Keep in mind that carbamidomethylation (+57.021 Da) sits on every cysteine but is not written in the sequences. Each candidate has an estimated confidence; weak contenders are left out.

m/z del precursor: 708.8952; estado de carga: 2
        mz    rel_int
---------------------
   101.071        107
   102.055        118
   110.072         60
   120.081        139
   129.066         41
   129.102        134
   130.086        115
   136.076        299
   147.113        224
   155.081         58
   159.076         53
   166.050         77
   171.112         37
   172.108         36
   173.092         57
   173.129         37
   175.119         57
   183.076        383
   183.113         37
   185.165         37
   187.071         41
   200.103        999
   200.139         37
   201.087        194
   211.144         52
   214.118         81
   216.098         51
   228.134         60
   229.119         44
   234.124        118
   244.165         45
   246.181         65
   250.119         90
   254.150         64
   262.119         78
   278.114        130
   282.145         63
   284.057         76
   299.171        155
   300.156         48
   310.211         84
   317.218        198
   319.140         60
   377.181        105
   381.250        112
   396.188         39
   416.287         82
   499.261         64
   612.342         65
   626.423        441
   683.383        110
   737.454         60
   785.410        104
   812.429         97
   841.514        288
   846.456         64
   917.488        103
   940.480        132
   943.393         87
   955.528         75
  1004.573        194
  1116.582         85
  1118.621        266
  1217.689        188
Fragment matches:
147.113	y1 +K
246.181	y2 +V
317.218	y3 +A
416.287	y4 +V
626.423	y6 +PL
841.514	y8 +SQ
1004.573	y9 +Y
1118.621	y10 +N
1217.689	y11 +V
200.103	b2 +AQ
299.171	b3 +V
129.102	y1-H2O
130.086	y1-NH3
737.454	y7-NH3
183.076	b2-NH3
282.145	b3-NH3
396.188	b4-NH3
172.108	a2
171.112	int(VA)
200.139	int(QV-CO)
211.144	int(PL)
214.118	int(VN)
216.098	int(SQ)
228.134	int(QV)
250.119	int(NY-CO)
278.114	int(NY)
310.211	int(PLV)
377.181	int(VNY)
381.250	int(PLVA)
101.071	immonium Q
136.076	immonium Y
Peptide call: AQVNYSQPLVAVK, 99%
Mass error: -1.0 ppm | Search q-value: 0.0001 | Observed mass: 1415.776 Da | Order not fixed by the main ion series: A1-Q2, S6-Q7, P8-L9

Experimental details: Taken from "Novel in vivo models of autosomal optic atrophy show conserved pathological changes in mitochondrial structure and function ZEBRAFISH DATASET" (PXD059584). Organism of origin: Danio rerio. Sample conditions: material: larval heads. The proteins were cleaved with trypsin. Instrument for these spectra: Q Exactive. Peaks come from MaxQuant's processed lists, in which most multiply charged fragments are given as 1+.